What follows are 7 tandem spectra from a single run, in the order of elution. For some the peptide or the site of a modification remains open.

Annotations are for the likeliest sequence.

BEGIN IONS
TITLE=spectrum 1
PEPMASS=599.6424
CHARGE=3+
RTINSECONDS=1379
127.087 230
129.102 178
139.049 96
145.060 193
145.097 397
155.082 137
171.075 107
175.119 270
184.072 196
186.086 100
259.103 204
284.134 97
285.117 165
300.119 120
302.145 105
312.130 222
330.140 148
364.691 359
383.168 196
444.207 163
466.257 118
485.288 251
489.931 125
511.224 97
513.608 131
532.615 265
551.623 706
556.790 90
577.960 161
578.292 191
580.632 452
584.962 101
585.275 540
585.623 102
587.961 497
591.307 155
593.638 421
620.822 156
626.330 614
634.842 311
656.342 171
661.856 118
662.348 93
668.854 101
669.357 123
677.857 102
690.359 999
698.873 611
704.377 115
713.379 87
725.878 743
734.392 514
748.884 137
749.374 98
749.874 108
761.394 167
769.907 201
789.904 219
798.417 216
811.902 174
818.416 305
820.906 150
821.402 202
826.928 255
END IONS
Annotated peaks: 175.12 (y1) | 485.29 (y9++) | 634.84 (y12++) | 698.87 (y14++) | 734.39 (y15++) | 769.91 (y16++) | 798.42 (y17++) | 532.62 (y17+++) | 826.93 (y18++) | 551.62 (y18+++) | 580.63 (y19+++) | 145.06 (b2) | 259.10 (b4) | 330.14 (b5) | 811.90 (b19++) | 626.33 (y12-NH3++) | 690.36 (y14-NH3++) | 725.88 (y15-NH3++) | 761.39 (y16-NH3++) | 789.90 (y17-NH3++) | 818.42 (y18-NH3++) | 184.07 (b3-H2O) | 312.13 (b5-H2O) | 383.17 (b6-H2O) | 511.22 (b8-H2O) | 302.15 (a5) | 593.64 (prec-H2O+++) | 127.09 (internal-GP-CO) | 155.08 (internal-GP) | 171.08 (internal-P(+15.99)G) | 186.09 (internal-GGA) | 300.12 (internal-P(+15.99)GE)
Best candidate: GSGGAAGAP(+15.99)GERGRTGPLGR - very weak

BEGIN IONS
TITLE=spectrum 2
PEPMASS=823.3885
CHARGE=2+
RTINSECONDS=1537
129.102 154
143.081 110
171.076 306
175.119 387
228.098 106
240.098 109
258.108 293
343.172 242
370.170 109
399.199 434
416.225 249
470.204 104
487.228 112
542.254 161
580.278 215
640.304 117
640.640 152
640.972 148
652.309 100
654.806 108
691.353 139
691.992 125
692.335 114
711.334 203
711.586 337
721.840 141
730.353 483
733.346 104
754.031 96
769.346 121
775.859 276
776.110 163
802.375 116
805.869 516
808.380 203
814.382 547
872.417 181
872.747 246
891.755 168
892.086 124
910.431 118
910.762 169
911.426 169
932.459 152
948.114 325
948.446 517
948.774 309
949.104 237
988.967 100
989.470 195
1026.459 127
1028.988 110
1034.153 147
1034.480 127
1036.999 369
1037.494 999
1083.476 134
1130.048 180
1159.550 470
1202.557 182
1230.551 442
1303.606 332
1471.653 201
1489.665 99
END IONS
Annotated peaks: 175.12 (y1) | 416.23 (y4) | 691.35 (y7) | 932.46 (y10) | 989.47 (y11) | 1159.55 (y13) | 580.28 (y13++) | 1303.61 (y15) | 652.31 (y15++) | 730.35 (y16++) | 343.17 (b3) | 487.23 (b5) | 1026.46 (b12) | 1083.48 (b13) | 1230.55 (b14) | 1471.65 (b17) | 399.20 (y4-NH3) | 802.38 (y9-NH3) | 721.84 (y16-NH3++) | 470.20 (b5-NH3) | 1202.56 (a14) | 814.38 (prec-H2O++) | 228.10 (internal-P(+15.99)GG) | 240.10 (internal-GSP(+15.99)-H2O) | 258.11 (internal-GSP(+15.99)) | 370.17 (internal-P(+15.99)GAAG)
Best candidate: GERGSP(+15.99)GGP(+15.99)GAAGFP(+15.99)GAR - moderate

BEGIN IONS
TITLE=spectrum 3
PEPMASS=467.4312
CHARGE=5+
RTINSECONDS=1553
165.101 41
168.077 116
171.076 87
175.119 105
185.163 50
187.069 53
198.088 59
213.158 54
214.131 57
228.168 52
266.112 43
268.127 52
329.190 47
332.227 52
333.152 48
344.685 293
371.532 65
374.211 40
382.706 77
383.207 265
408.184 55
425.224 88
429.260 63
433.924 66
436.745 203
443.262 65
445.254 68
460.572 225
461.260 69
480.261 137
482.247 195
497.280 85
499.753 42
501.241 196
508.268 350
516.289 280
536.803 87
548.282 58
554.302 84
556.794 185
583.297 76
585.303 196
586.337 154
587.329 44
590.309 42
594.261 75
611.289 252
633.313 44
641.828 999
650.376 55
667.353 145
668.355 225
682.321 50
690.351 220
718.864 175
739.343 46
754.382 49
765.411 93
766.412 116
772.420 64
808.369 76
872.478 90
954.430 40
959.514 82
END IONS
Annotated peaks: 175.12 (y1) | 508.27 (y10++) | 556.79 (y11++) | 371.53 (y11+++) | 585.30 (y12++) | 641.83 (y13++) | 690.35 (y14++) | 460.57 (y14+++) | 718.86 (y15++) | 754.38 (y16++) | 214.13 (b2) | 425.22 (b4) | 482.25 (b5) | 611.29 (b6) | 682.32 (b7) | 739.34 (b8) | 954.43 (b11) | 501.24 (y5-H2O) | 499.75 (y10-NH3++) | 548.28 (y11-NH3++) | 633.31 (y13-NH3++) | 594.26 (b6-NH3) | 333.15 (b7-NH3++) | 808.37 (b9-H2O) | 583.30 (a6) | 171.08 (internal-P(+15.99)G) | 187.07 (internal-GE) | 268.13 (internal-GPP(+15.99)) | 497.28 (internal-P(+15.99)GLRG)
Best candidate: RGPNGEAGSAGPP(+15.99)GPP(+15.99)GLRGSP(+15.99)GSR - moderate

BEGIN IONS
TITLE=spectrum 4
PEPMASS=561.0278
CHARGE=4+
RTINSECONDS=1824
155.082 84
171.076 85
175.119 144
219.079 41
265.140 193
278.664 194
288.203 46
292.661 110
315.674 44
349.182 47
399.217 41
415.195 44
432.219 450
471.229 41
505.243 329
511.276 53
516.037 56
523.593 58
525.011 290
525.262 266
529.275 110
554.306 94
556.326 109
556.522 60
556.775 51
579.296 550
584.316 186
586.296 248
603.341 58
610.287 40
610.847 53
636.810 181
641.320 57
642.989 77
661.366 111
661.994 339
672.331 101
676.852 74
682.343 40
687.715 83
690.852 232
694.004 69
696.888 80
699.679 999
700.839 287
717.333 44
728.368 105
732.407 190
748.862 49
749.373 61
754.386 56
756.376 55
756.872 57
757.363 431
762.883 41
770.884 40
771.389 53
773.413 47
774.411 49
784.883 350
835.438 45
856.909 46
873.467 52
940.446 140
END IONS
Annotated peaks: 175.12 (y1) | 432.22 (y4) | 529.28 (y5) | 265.14 (y5++) | 586.30 (y6) | 717.33 (y7) | 579.30 (y12++) | 636.81 (y13++) | 672.33 (y14++) | 700.84 (y15++) | 757.36 (y16++) | 505.24 (y16+++) | 642.99 (y20+++) | 661.99 (y21+++) | 699.68 (y22+++) | 525.01 (y22++++) | 728.37 (b8) | 762.88 (b17++) | 856.91 (b19++) | 415.20 (y4-NH3) | 556.52 (prec-H2O++++) | 155.08 (internal-GP) | 171.08 (internal-P(+15.99)G) | 471.23 (internal-P(+15.99)GSRG) | 584.32 (internal-P(+15.99)GSRGL) | 525.26 (y22++++ isotope) | 556.78 (prec-H2O++++ isotope)
Best candidate: GSP(+15.99)GSRGLP(+15.99)GADGRAGVMGPP(+15.99)GSR - moderate

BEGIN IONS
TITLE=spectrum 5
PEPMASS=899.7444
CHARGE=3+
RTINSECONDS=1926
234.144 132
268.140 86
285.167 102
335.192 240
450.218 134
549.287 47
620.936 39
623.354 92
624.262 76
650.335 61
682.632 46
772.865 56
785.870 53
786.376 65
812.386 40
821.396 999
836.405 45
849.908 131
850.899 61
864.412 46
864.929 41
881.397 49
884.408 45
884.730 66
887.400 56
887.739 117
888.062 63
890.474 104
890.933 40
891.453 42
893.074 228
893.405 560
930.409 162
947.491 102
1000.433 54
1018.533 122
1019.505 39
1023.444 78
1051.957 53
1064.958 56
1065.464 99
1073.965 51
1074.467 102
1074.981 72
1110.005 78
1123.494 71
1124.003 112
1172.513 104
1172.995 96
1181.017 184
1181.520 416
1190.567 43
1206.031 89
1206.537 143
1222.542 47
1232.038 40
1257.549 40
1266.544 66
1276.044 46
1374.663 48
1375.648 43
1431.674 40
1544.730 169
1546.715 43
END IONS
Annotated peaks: 234.14 (y2) | 335.19 (y3) | 450.22 (y4) | 549.29 (y5) | 650.34 (y6) | 836.41 (y7) | 1206.03 (y20++) | 285.17 (b2) | 785.87 (b13++) | 930.41 (b15++) | 1023.44 (b16++) | 1073.97 (b17++) | 1123.49 (b18++) | 1181.02 (b19++) | 268.14 (b2-NH3) | 1064.96 (b17-H2O++) | 1065.46 (b17-NH3++) | 1172.51 (b19-NH3++) | 1222.54 (b20-H2O++) | 1266.54 (b21-NH3++) | 893.07 (prec-H2O+++) | 893.41 (prec-NH3+++) | 786.38 (b13++ isotope) | 1074.47 (b17++ isotope) | 1124.00 (b18++ isotope) | 1181.52 (b19++ isotope) | 1206.54 (y20++ isotope)
Best candidate: QRPYGSHRETQTEC(+57.02)EWTVDTSK as its M+2 isotope - strong
Chemical formula: C112H171N35O41S
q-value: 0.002
Protein: Desmoplakin (DSP, P15924)
Residues: 1944-1965

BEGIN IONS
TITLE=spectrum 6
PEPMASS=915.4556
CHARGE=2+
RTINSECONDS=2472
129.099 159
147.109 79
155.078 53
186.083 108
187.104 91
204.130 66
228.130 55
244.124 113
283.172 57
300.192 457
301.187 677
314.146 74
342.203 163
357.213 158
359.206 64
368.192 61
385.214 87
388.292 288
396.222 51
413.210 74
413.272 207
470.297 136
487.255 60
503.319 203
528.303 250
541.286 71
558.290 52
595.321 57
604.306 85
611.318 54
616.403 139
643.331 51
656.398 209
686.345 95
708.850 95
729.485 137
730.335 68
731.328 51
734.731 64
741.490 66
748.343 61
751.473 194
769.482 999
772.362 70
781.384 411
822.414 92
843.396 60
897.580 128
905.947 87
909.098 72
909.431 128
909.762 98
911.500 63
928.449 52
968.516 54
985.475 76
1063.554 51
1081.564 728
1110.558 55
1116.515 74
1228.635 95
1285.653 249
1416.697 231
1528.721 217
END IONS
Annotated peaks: 301.19 (y3) | 487.26 (y5) | 558.29 (y6) | 686.35 (y8) | 911.50 (y10) | 968.52 (y11) | 1081.56 (y12) | 541.29 (y12++) | 1228.64 (y13) | 1285.65 (y14) | 643.33 (y14++) | 1416.70 (y15) | 708.85 (y15++) | 822.41 (y18++) | 314.15 (b4) | 413.21 (b5) | 748.34 (b8) | 1528.72 (b17) | 611.32 (y7-H2O) | 1063.55 (y12-H2O) | 730.34 (b8-H2O) | 905.95 (prec-H2O++) | 396.22 (internal-P(+15.99)GPK)
Best candidate: GQAGVMGFP(+15.99)GPKGAAGEPGK as its M+1 isotope - very strong
Chemical formula: C79H125N23O25S
Protein: Collagen alpha-1(I) chain (COL1A1, P02452)
Residues: 575-594

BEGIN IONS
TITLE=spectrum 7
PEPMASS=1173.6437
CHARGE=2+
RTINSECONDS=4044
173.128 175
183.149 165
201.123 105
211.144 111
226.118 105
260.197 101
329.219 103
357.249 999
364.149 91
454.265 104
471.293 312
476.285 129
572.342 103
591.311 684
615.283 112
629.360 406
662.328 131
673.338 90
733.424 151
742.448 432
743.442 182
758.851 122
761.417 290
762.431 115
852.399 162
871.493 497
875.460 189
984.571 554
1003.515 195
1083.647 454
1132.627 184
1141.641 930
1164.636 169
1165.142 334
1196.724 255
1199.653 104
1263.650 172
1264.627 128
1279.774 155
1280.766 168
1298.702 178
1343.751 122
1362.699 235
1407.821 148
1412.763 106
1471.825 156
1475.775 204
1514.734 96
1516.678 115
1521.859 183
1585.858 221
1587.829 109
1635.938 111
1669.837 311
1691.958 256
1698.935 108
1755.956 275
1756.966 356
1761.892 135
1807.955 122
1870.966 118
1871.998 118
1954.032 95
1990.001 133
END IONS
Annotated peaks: 260.20 (y2) | 357.25 (y3) | 471.29 (y4) | 572.34 (y5) | 629.36 (y6) | 742.45 (y7) | 871.49 (y8) | 984.57 (y9) | 1083.65 (y10) | 1196.72 (y11) | 1343.75 (y12) | 1471.83 (y13) | 1585.86 (y14) | 1698.94 (y15) | 1755.96 (y16) | 1870.97 (y17) | 329.22 (b3) | 476.29 (b4) | 591.31 (b5) | 761.42 (b7) | 875.46 (b8) | 1003.52 (b9) | 1263.65 (b11) | 1362.70 (b12) | 1475.78 (b13) | 1990.00 (b18) | 454.27 (y4-NH3) | 1407.82 (y13-CH4SO) | 1521.86 (y14-CH4SO) | 1691.96 (y16-CH4SO) | 211.14 (b2-NH3) | 1298.70 (b12-CH4SO) | 673.34 (b12-NH3++) | 1587.83 (b14-NH3) | 733.42 (a7) | 1141.64 (prec-CH4SO++) | 1164.64 (prec-H2O++) | 1165.14 (prec-NH3++) | 173.13 (internal-VT-CO) | 201.12 (internal-VT) | 364.15 (internal-TFN(+0.98)) | 1756.97 (y16 isotope)
Best candidate: KVTFN(+0.98)GLNQM(+15.99)IVIELGTNPLK - very strong
Chemical formula: C105H176N26O32S
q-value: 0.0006
Protein: Decorin (DCN, P07585)
Residues: 167-187

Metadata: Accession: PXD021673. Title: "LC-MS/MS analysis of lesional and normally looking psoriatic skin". Origin (species): Homo sapiens. Sample conditions: material: healthy skin; clinical group: healthy volunteer. Enzymatic digestion was performed using trypsin. Note that the data were acquired on Q Exactive with HCD fragmentation.